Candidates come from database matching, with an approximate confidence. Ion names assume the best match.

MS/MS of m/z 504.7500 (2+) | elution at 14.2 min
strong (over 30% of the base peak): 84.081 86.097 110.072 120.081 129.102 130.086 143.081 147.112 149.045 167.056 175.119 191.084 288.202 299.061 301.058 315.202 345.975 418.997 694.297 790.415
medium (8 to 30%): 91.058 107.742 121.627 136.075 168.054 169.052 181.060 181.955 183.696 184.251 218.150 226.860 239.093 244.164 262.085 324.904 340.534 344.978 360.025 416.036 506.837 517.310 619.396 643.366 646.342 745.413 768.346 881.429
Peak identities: y1 at 147.112, y2 at 218.150, y3 at 315.202, y7 at 790.415, b6 at 694.297, y1-H2O at 129.102, y1-NH3 at 130.086, a2 at 191.084, imm K-NH3 at 84.081, imm F at 120.081
Top hit: SMFGRDPAK - 0.95
Modified residues: none
Molecular formula: C43H69N13O13S
Precursor mass error: -0.4 ppm
Matched intensity: 31%
Bonds covered: 4 of 8
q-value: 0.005
Species: Aspergillus brasiliensis
Neutral mass: 1007.485 Da
Stretches of unproven order: S1-M2, F3-D6

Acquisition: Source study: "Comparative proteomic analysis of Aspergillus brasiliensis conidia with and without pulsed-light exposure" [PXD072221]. organism=Aspergillus brasiliensis CBS 101740. Proteins were cut into peptides with trypsin. The data come from Q Exactive HF.